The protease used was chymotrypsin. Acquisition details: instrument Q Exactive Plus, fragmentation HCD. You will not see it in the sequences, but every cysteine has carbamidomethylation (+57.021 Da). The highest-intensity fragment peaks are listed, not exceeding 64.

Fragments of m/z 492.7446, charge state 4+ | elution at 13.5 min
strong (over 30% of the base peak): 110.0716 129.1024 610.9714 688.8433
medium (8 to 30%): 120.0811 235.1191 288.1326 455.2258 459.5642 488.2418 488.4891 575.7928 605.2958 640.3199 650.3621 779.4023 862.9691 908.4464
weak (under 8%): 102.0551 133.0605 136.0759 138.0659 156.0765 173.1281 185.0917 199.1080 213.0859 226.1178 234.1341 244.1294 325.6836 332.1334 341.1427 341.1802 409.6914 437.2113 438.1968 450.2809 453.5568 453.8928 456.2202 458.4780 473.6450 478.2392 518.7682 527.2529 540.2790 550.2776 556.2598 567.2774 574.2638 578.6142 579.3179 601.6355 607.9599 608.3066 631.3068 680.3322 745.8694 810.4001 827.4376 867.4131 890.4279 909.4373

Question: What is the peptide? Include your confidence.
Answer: HPDKNPENKEEAERKF - 99%

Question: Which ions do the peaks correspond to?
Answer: 102.06 [E immonium], 110.07 [H immonium], 120.08 [F immonium], 185.09 [internal PD-CO], 213.09 [internal PD], 235.12 [b(2)], 244.13 [internal DK], 288.13 [b(5)-NH3++], 325.68 [y(5)++], 332.13 [b(3)-H2O], 341.14 [internal NPE], 341.18 [internal PDK], 409.69 [b(7)++], 450.28 [y(3)], 455.23 [internal PDKN], 458.48 [y(15)++++], 459.56 [y(11)+++], 478.24 [b(4)], 488.24 [parent-H2O++++], 488.49 [parent-NH3++++], 518.77 [y(8)++], 540.28 [y(13)+++], 567.28 [y(9)-NH3++], 574.26 [b(5)-H2O], 575.79 [y(9)++], 578.61 [y(14)+++], 579.32 [y(4)], 601.64 [b(15)+++], 610.97 [y(15)+++], 631.31 [y(10)-H2O++], 640.32 [y(10)++], 650.36 [y(5)], 680.33 [y(11)-NH3++], 688.84 [y(11)++], 745.87 [y(12)++], 779.40 [y(6)], 867.41 [y(14)++], 890.43 [y(7)-H2O], 908.45 [y(7)]